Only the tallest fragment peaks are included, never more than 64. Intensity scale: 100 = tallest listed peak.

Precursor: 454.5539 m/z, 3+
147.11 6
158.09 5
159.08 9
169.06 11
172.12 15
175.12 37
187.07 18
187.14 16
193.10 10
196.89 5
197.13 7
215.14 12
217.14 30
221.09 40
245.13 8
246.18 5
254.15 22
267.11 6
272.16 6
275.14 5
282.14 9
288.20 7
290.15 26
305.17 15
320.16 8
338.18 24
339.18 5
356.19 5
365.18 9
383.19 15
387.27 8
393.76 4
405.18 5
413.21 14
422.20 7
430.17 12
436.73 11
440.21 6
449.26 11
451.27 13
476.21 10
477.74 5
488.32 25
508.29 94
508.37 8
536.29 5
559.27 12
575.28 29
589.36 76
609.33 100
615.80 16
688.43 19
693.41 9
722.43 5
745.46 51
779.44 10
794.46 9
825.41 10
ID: MLYEHIVADDR
Match confidence: very strong, 99%
Modifications: none
Precursor error: -3.4 ppm
Explained intensity: 23%
Bonds covered: 9 of 10
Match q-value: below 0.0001
Protein: Terpene cyclase/mutase family member (Lss, G3H8Y0)
Location: 320-330
Protein's organism: Cricetulus griseus
Precursor neutral mass: 1360.640 Da
Residues whose order the peaks leave open: H5-I6
Fragment annotation:
147.11 6 none
158.09 5 y1-NH3
159.08 9 none
169.06 11 none
172.12 15 none
175.12 37 y1
187.07 18 none
187.14 16 none
193.10 10 none
196.89 5 none
197.13 7 none
215.14 12 none
217.14 30 a2
221.09 40 none
245.13 8 b2
246.18 5 none
254.15 22 none
267.11 6 none
272.16 6 none
275.14 5 none
282.14 9 none
288.20 7 none
290.15 26 y2
305.17 15 none
320.16 8 none
338.18 24 none
339.18 5 none
356.19 5 none
365.18 9 none
383.19 15 none
387.27 8 none
393.76 4 none
405.18 5 y3
413.21 14 y7²⁺
422.20 7 none
430.17 12 int. YEH
436.73 11 none
440.21 6 none
449.26 11 none
451.27 13 none
476.21 10 y4
477.74 5 y8²⁺
488.32 25 none
508.29 94 none
508.37 8 none
536.29 5 none
559.27 12 y9²⁺
575.28 29 y5
589.36 76 none
609.33 100 none
615.80 16 y10²⁺
688.43 19 none
693.41 9 none
722.43 5 none
745.46 51 none
779.44 10 none
794.46 9 none
825.41 10 y7
Another precursor seems to contribute: EGITGLYR, 2+, precursor 454.74. Ions: 187.07 = b2 | 338.18 = y2 | 451.27 = y3 | 508.29 = y4 | 609.33 = y5 | 779.44 = y7

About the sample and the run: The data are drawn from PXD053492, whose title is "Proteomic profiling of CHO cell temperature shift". This one is from Cricetulus griseus. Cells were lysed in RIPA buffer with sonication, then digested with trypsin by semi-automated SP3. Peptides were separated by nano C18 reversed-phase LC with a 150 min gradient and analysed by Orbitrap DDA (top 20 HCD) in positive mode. Conditions of this sample: strain: CHO-K1 (monoclonal antibody producing); material: cells; medium: SFM-II; treatment: 37 °C (no shift). Enzyme: trypsin. Spectra were recorded on Orbitrap Eclipse using HCD fragmentation.